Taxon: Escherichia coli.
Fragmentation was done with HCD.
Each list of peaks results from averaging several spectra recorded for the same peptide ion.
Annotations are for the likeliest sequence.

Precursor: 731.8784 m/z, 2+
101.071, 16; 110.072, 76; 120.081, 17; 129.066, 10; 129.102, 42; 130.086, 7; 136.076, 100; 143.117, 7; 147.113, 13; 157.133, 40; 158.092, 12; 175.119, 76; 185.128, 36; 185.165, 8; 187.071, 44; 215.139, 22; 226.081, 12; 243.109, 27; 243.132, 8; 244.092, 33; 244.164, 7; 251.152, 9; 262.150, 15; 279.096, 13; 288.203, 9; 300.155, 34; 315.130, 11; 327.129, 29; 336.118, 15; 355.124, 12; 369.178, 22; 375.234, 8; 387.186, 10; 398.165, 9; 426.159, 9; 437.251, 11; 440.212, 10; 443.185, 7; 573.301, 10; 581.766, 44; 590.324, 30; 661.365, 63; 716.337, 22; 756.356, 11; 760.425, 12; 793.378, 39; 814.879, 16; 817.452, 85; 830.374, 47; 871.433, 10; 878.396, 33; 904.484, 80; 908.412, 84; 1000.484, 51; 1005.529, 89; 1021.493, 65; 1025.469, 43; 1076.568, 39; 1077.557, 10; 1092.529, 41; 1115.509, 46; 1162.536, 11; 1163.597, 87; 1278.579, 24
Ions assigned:
ion	m/z
y1	175.119
y2	262.150
y3	375.234
y5	590.324
y6	661.365
y7	760.425
y8	817.452
y9	904.484
y10	1005.529
y11	1076.568
y12	1163.597
b2	187.071
b3	300.155
b4	387.186
y1-NH3	158.092
y5-NH3	573.301
b4-H2O	369.178
b5-H2O	440.212
imm(Q)	101.071
y11 isotope	1077.557
Ranking:
* DAISATSGVASQLSR | 99%
Explained intensity: 39%
Bond coverage: 12 of 14
Protein: Metalloprotease YcaL (ycaL, P43674)
Protein positions: 159-173